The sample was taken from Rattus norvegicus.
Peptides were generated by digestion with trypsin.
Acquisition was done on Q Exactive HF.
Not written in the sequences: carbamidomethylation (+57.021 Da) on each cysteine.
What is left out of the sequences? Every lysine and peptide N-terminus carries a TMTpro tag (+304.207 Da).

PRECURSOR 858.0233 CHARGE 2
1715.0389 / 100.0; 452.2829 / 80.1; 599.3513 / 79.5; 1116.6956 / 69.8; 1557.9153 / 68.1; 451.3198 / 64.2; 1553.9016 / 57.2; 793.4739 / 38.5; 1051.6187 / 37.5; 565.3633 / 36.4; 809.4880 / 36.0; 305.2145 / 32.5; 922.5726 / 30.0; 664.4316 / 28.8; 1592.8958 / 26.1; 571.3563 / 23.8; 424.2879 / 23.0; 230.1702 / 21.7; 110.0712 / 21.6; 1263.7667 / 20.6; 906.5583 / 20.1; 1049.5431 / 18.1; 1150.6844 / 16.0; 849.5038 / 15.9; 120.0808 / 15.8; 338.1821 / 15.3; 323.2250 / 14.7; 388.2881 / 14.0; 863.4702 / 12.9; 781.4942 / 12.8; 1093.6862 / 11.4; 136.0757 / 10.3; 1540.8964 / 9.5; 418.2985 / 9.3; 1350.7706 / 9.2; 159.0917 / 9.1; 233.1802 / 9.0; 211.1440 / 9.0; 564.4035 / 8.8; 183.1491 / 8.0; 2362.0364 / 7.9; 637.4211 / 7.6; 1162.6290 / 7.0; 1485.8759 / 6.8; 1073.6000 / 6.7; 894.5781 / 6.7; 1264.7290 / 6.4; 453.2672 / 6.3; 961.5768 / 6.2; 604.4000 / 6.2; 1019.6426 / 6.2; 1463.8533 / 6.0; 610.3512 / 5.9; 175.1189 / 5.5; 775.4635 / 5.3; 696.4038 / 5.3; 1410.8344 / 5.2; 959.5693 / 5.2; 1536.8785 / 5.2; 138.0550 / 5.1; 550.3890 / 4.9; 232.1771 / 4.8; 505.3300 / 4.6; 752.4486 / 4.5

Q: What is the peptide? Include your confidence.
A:
- FFPLIEVNK (99%)

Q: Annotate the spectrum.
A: 451.3198 y1, 565.3633 y2, 664.4316 y3, 793.4739 y4, 906.5583 y5, 1019.6426 y6, 1116.6956 y7, 1263.7667 y8, 452.2829 b1, 599.3513 b2, 696.4038 b3, 809.4880 b4, 922.5726 b5, 1051.6187 b6, 1150.6844 b7, 1264.7290 b8, 775.4635 y4-H2O, 424.2879 a1, 571.3563 a2, 781.4942 a4, 894.5781 a5, 849.5038 parent-NH3(2+), 1715.0389 parent, 183.1491 PL-CO internal, 211.1440 PL internal, 120.0808 imm F, 305.2145 whole tag

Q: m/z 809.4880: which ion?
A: m/z: 809.4880 | Ion: b4 | Description: the first 4 residues (FFPL), charge 1+